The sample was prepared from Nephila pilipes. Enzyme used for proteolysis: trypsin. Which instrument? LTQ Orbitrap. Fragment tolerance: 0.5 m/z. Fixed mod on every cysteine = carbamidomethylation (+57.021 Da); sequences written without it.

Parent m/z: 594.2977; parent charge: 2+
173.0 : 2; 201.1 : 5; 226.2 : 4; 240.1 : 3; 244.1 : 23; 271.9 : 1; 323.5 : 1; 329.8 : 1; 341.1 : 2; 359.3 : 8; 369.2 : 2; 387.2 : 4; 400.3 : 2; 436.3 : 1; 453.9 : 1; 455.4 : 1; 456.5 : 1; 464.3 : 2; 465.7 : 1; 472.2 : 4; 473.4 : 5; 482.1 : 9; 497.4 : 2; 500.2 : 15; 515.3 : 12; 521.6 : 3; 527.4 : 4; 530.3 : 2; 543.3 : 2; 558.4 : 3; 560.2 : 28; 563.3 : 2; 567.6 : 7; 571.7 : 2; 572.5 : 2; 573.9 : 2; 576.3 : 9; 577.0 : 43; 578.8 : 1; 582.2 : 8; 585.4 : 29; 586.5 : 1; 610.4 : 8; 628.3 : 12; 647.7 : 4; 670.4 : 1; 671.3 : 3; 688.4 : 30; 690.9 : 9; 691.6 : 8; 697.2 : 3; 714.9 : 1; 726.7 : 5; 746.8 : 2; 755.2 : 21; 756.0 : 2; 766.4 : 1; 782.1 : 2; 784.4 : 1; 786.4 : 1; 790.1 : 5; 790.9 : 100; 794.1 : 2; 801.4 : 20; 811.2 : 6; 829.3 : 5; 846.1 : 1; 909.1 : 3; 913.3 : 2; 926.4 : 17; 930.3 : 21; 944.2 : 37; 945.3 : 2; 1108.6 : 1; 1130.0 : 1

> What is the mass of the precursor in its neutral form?
By the relation M = (m/z − 1.00728) × 2, M is 1186.581 Da.

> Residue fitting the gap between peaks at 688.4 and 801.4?
With a residue mass of 113.1, leucine or isoleucine (L/I) matches the gap of 113.0.

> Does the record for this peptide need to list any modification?
No modifications to list.

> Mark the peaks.
226.2 is y(2)-H2O, 240.1 is b(3)-H2O, 244.1 is y(2), 369.2 is b(4)-H2O, 387.2 is b(4), 472.2 is a(5), 473.4 is y(4), 482.1 is b(5)-H2O, 500.2 is b(5), 515.3 is y(9) 2+, 560.2 is y(5), 585.4 is p-H2O 2+, 610.4 is b(6)-H2O, 628.3 is b(6), 671.3 is y(6)-NH3, 688.4 is y(6), 697.2 is b(7)-H2O, 801.4 is y(7), 811.2 is b(8)-H2O, 829.3 is b(8), 926.4 is b(9)-H2O, 930.3 is y(8), 944.2 is b(9), 945.3 is b(9) iso1

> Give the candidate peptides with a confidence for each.
GTVELQSNDPK
Reliability: 99%

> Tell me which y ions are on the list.
y2, y4, y5, y6, y7, y8 and y9.

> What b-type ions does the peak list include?
b4, b5, b6, b8 and b9.